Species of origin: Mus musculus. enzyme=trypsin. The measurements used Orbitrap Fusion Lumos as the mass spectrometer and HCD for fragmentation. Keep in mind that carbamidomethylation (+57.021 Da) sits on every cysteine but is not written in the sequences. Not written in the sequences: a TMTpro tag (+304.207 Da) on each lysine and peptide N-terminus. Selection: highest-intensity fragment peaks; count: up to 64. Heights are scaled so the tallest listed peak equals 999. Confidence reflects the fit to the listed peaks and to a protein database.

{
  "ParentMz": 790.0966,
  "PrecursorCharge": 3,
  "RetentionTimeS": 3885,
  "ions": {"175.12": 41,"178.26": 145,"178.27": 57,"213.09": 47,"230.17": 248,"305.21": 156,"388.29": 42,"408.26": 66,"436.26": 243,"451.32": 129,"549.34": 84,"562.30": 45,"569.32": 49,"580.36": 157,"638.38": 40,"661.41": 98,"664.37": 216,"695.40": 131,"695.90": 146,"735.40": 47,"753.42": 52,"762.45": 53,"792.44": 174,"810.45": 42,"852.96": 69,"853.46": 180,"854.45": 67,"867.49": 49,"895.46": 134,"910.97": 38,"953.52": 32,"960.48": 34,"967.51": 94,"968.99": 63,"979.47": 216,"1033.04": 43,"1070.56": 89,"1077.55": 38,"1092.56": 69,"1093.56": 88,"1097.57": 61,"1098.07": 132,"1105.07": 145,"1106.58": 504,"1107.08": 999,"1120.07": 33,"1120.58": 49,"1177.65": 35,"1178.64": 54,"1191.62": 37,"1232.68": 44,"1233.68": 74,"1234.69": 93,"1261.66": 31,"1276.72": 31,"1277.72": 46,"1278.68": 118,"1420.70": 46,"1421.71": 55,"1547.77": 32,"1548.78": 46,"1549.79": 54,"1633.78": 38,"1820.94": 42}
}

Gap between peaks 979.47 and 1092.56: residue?
The spacing comes out at 113.09. That corresponds to leucine or isoleucine (L/I), residue mass 113.08.

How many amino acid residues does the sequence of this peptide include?
16 amino acid residues.

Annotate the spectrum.
305.21: cleaved tag
408.26: a1+
436.26: b1+
451.32: y1+
549.34: b2+
580.36: y2+
664.37: b3+
735.40: b4+
792.44: y4+
852.96: y13++
979.47: b6+
1092.56: b7+
1093.56: b7+ isotope
1177.65: y8+
1191.62: b8+
1276.72: y9+
1277.72: y9+ isotope

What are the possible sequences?
MLDAEDIVGTARPDEK, probability 99%

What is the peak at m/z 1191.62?
m/z 1191.62 is due to b8+, that is, the first 8 residues (MLDAEDIV), charge 1+.

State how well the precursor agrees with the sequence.
Error in ppm: +3.3 (calculated m/z 790.0940).

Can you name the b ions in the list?
b1, b2, b3, b4, b6, b7 and b8.